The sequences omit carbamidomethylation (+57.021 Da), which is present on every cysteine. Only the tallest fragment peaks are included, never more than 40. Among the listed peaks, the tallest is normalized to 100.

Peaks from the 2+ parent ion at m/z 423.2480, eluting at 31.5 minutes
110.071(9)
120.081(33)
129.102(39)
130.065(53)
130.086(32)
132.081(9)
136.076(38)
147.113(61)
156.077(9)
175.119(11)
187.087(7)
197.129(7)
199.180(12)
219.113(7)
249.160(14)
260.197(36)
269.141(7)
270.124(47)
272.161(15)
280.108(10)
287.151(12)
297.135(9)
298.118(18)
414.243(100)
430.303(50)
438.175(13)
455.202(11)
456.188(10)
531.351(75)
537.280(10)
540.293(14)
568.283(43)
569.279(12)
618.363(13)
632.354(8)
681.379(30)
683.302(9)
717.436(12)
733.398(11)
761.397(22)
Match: QWTGLLK, probability 99%
Modifications: none
Molecular formula: C40H64N10O10
Theoretical neutral mass: 844.4807 Da
Precursor mass error: +0.9 ppm
Share of listed intensity explained: 59%
Cleavages seen: 5 of 6
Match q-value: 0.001
Neutral mass: 844.481 Da
Order taken from the database: G4-L5
Interpreted peaks:
* 129.102 = y1-H2O
* 130.086 = y1-NH3
* 147.113 = y1
* 260.197 = y2
* 272.161 = internal TGL
* 287.151 = a2
* 297.135 = b2-H2O
* 298.118 = b2-NH3
* 414.243 = p-H2O++
* 430.303 = y4
* 455.202 = b4-H2O
* 456.188 = b4-NH3
* 531.351 = y5
* 568.283 = b5-H2O
* 681.379 = b6-H2O
* 717.436 = y6

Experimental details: Organism of origin: Scophthalmus maximus. Recorded for this sample: material: liver lipid droplets; time: 48 hours post-injection; treatment: PBS injection (control). Digestion protease: trypsin. The measurements used Q Exactive HF as the mass spectrometer and HCD for fragmentation.